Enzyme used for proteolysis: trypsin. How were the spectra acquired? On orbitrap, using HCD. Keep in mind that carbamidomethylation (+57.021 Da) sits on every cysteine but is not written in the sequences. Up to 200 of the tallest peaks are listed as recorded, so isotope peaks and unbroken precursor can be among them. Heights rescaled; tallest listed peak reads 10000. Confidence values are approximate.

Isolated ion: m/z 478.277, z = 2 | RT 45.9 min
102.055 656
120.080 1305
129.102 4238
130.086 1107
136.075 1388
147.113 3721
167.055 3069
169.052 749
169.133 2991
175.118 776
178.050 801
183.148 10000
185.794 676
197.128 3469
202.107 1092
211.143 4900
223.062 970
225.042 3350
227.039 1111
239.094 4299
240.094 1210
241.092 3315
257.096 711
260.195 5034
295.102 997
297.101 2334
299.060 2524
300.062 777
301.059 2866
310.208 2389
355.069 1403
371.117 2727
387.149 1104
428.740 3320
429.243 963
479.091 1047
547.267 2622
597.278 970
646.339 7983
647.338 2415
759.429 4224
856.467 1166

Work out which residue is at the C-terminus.
K = lysine.

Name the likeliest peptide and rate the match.
VPIVGDDIK
Reliability: 99%

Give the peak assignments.
129.102 y1-H2O, 130.086 y1-NH3, 147.113 y1, 169.133 a2, 197.128 b2, 260.195 y2, 310.208 b3, 387.149 internal VGDD, 428.740 y8++, 429.243 y8++ 13C, 547.267 y5, 646.339 y6, 647.338 y6 13C, 759.429 y7, 856.467 y8

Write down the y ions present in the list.
y1, y2, y5, y6, y7 and y8.

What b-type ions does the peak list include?
b2 and b3.